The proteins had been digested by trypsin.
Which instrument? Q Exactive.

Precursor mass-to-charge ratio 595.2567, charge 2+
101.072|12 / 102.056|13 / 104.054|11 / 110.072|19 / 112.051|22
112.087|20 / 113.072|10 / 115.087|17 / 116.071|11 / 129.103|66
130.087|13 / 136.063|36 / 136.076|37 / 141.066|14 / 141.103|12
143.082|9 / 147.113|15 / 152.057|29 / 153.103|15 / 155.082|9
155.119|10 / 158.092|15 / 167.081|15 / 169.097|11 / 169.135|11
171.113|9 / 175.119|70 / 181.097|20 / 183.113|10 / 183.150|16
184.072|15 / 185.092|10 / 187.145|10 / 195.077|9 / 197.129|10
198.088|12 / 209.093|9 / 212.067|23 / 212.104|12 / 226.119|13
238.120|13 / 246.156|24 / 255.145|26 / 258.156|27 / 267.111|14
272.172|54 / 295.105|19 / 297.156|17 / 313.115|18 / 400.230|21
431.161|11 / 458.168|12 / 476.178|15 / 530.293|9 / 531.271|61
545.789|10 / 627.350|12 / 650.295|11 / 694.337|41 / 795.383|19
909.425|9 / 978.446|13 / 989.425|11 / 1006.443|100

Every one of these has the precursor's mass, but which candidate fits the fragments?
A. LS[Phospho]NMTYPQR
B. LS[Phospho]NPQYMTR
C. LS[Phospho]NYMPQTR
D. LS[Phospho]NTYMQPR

D: LS[Phospho]NTYMQPR.

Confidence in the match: 0.99
Annotated peaks:
mz,ion
175.119,y1+
272.172,y2+
400.230,y3+
531.271,y4+
694.337,y5+
795.383,y6+
909.425,y7+
158.092,y1-NH3+
255.145,y2-NH3+
978.446,y8-H3PO4+
183.113,b2-H3PO4+
297.156,b3-H3PO4+
101.072,Imm-Q
104.054,Imm-M
112.087,Imm-R-NH3
136.076,Imm-Y